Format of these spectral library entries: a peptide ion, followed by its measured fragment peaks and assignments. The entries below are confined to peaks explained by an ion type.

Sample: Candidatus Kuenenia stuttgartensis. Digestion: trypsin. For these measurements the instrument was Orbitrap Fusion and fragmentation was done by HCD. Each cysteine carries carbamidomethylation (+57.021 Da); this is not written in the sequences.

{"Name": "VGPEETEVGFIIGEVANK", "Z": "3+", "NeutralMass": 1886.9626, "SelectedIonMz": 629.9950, "ms2": {"1158.573": [9, "b11"], "1140.563": [3, "b11-H2O"], "1047.588": [5, "y10"], "1045.489": [30, "b10"], "1027.479": [10, "b10-H2O"], "1017.494": [5, "a10"], "990.566": [2, "y9"], "898.420": [33, "b9"], "880.410": [11, "b9-H2O"], "870.426": [3, "a9"], "843.498": [16, "y8"], "841.398": [9, "b8"], "823.388": [4, "b8-H2O"], "742.329": [23, "b7"], "730.414": [74, "y7"], "724.319": [10, "b7-H2O"], "714.333": [2, "a7"], "713.386": [3, "y7-NH3"], "685.307": [2, "int. PEETEV"], "617.329": [100, "y6"], "600.301": [3, "y6-NH3"], "595.276": [4, "b6-H2O"], "586.238": [3, "int. PEETE"], "560.307": [9, "y5"], "512.238": [5, "b5"], "494.229": [2, "b5-H2O"], "431.263": [14, "y4"], "413.169": [5, "int. GPEE"], "399.227": [3, "int. IGEV"], "365.711": [5, "y7²⁺"], "357.179": [5, "int. GEVA"], "356.147": [5, "int. PEE"], "332.195": [18, "y3"], "318.183": [3, "int. GFI"], "315.168": [3, "y3-NH3"], "300.157": [6, "int. IGE"], "286.141": [9, "int. EVG"], "284.126": [3, "int. GPE"], "261.157": [18, "y2"], "244.130": [4, "y2-NH3"], "229.120": [4, "int. EV"], "227.177": [2, "int. II"], "227.104": [3, "int. PE"], "199.182": [8, "int. II-CO"], "187.072": [4, "int. GE"], "171.114": [3, "int. IG"], "147.114": [3, "y1"], "129.103": [8, "a2"], "120.082": [50, "imm. F"]}}
Certainty: very strong